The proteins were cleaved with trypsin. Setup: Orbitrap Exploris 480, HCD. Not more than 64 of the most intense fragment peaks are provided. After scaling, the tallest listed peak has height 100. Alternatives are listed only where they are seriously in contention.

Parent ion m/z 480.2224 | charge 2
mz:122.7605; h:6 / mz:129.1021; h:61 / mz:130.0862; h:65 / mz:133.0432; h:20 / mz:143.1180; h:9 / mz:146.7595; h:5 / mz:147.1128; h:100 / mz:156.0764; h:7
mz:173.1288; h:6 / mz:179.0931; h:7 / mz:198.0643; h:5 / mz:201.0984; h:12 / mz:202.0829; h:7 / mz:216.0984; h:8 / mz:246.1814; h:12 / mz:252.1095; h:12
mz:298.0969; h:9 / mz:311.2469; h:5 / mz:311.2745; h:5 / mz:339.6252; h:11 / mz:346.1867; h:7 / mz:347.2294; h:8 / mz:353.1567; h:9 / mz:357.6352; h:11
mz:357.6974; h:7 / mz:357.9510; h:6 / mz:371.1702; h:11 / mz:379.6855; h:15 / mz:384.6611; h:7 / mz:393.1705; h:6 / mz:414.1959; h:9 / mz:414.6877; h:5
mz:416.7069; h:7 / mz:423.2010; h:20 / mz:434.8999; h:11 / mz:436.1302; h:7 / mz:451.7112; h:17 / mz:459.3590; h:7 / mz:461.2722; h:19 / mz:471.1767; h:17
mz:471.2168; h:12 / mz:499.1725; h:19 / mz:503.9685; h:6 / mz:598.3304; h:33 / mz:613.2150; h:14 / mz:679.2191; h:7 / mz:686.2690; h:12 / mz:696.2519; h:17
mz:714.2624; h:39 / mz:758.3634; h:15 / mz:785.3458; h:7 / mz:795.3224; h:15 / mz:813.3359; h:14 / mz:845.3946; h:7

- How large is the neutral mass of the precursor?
  Neutral mass = 2 × (m/z − 1.00728) = 958.430 Da.

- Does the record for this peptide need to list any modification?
  Affirmative: carbamidomethylation on C4.

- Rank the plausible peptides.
  GGSC[Carbamidomethyl]HNTVK
Chance of being right: 0.99

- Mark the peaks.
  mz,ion
129.10,y1-H2O
130.09,y1-NH3
133.04,imm. C(cam)
147.11,y1
202.08,b3
216.10,internal NT
246.18,y2
252.11,internal HN
298.10,internal C[Carbamidomethyl]H
347.23,y3
353.16,internal HNT
357.64,b7(2+)
371.17,y6-NH3(2+)
379.69,y6(2+)
414.20,y7-H2O(2+)
414.69,y7-NH3(2+)
423.20,y7(2+)
451.71,y8(2+)
461.27,y4
471.18,a5
471.22,prec-H2O(2+)
499.17,b5
598.33,y5
613.22,b6
686.27,a7
696.25,b7-H2O
714.26,b7
758.36,y6
795.32,b8-H2O
813.34,b8
845.39,y7

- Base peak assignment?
  m/z 147.1128 is y1: the last residue (K), charge 1+.

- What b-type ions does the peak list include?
  b3, b5, b6, b7 and b8.

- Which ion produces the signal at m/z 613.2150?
  For m/z 613.2150, the assignment is b6: the first 6 residues (GGSCHN), charge 1+.

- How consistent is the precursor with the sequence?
  A theoretical m/z of 480.2218 puts the error at +1.2 ppm.